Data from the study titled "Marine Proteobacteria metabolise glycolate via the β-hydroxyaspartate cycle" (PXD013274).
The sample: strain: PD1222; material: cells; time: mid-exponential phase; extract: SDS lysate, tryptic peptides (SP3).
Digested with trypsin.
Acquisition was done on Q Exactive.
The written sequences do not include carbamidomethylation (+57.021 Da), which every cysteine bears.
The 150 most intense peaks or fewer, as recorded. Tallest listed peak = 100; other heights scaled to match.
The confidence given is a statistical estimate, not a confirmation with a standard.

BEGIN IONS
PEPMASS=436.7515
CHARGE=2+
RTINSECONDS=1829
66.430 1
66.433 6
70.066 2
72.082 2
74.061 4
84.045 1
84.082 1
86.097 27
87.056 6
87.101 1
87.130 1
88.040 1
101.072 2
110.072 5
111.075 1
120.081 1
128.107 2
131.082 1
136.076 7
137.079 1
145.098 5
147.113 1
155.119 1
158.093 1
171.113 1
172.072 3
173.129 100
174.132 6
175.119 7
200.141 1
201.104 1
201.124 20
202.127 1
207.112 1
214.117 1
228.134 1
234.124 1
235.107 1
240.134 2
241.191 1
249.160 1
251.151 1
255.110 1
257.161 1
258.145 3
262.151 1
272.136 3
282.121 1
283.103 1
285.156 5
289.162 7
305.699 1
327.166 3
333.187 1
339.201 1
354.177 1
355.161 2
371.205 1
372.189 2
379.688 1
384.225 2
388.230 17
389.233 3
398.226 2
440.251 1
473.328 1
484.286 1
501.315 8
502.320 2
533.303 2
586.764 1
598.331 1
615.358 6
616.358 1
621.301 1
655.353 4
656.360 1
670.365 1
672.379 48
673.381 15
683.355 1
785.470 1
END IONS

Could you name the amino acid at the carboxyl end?
Arginine (R)

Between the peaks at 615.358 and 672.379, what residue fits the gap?
Difference 57.021, in line with glycine (G) (residue mass 57.021).

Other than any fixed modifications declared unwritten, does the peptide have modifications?
No, nothing to report.

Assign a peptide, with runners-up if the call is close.
SLGNIVNR
Posterior probability: 0.99
Other contenders: none

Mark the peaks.
175.119 is y1 | 289.162 is y2 | 388.230 is y3 | 501.315 is y4 | 615.358 is y5 | 672.379 is y6 | 785.470 is y7 | 201.124 is b2 | 258.145 is b3 | 372.189 is b4 | 158.093 is y1-NH3 | 272.136 is y2-NH3 | 371.205 is y3-NH3 | 484.286 is y4-NH3 | 598.331 is y5-NH3 | 655.353 is y6-NH3 | 240.134 is b3-H2O | 354.177 is b4-H2O | 355.161 is b4-NH3 | 173.129 is a2 | 171.113 is LG internal | 172.072 is GN internal | 200.141 is NI-CO internal | 214.117 is VN internal | 228.134 is NI internal | 285.156 is LGN internal | 384.225 is GNIV internal | 72.082 is imm(V) | 86.097 is imm(L/I) | 87.056 is imm(N) | 87.101 is imm(L/I) 13C | 174.132 is a2 13C | 202.127 is b2 13C | 389.233 is y3 13C | 502.320 is y4 13C | 616.358 is y5 13C | 656.360 is y6-NH3 13C | 673.381 is y6 13C

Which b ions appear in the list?
b2, b3 and b4.

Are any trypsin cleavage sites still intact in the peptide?
No missed cleavages.

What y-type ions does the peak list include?
y1, y2, y3, y4, y5, y6 and y7.